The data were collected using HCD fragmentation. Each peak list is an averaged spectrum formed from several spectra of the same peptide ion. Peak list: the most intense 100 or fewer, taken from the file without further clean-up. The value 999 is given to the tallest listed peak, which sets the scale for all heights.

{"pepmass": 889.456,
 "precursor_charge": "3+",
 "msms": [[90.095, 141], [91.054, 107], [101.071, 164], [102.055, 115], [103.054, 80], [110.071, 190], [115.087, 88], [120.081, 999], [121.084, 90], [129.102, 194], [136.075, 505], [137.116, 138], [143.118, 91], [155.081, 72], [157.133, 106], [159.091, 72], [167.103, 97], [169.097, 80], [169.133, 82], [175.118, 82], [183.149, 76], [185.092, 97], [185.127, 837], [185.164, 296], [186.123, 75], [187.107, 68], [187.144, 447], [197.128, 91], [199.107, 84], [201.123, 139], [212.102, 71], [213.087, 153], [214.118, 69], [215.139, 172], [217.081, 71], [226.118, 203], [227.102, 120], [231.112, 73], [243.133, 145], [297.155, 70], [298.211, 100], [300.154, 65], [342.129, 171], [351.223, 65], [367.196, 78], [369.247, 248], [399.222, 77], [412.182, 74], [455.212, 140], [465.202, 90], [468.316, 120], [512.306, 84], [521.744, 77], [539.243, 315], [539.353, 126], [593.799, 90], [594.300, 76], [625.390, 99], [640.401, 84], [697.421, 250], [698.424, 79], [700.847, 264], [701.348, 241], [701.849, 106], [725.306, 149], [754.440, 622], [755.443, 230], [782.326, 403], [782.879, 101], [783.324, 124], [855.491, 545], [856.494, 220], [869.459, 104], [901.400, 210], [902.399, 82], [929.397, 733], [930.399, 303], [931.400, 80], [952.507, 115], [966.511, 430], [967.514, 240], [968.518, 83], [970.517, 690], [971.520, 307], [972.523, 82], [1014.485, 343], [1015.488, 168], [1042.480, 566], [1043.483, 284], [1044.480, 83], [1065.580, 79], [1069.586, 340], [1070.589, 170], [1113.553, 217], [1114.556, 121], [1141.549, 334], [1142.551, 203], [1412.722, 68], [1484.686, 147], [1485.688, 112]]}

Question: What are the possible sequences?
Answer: R(+10.01)AEGDGEGFIVIDDLVDTGGTAVAIR(+10.01) - near certain

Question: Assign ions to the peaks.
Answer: 102.055 -> imm. E, 120.081 -> imm. F, 121.084 -> imm. F+i, 185.127 -> y1, 217.081 -> int DT, 298.211 -> y2, 367.196 -> b3, 369.247 -> y3, 465.202 -> b9²⁺, 468.316 -> y4, 521.744 -> b10²⁺, 539.243 -> b5, 539.353 -> y5, 640.401 -> y6, 697.421 -> y7, 698.424 -> y7+i, 725.306 -> b7, 754.440 -> y8, 755.443 -> y8+i, 782.326 -> b8, 783.324 -> b8+i, 855.491 -> y9, 856.494 -> y9+i, 901.400 -> a9, 902.399 -> a9+i, 929.397 -> b9, 930.399 -> b9+i, 931.400 -> b9+2i, 952.507 -> y10-H2O, 970.517 -> y10, 971.520 -> y10+i, 972.523 -> y10+2i, 1014.485 -> a10, 1015.488 -> a10+i, 1042.480 -> b10, 1043.483 -> b10+i, 1044.480 -> b10+2i, 1069.586 -> y11, 1070.589 -> y11+i, 1113.553 -> y22-NH3²⁺, 1141.549 -> b11, 1142.551 -> b11+i, 1412.722 -> y14, 1484.686 -> b14, 1485.688 -> b14+i

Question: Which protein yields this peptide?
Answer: Xanthine-guanine phosphoribosyltransferase (gpt, P0A9M5), residues 76 to 101.

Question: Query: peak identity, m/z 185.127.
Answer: The ion y1 accounts for m/z 185.127: the last residue (R), charge 1+.

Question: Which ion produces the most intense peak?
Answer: m/z 120.081: imm. F, the immonium ion of phenylalanine.

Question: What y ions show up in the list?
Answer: y1, y2, y3, y4, y5, y6, y7, y8, y9, y10, y11 and y14.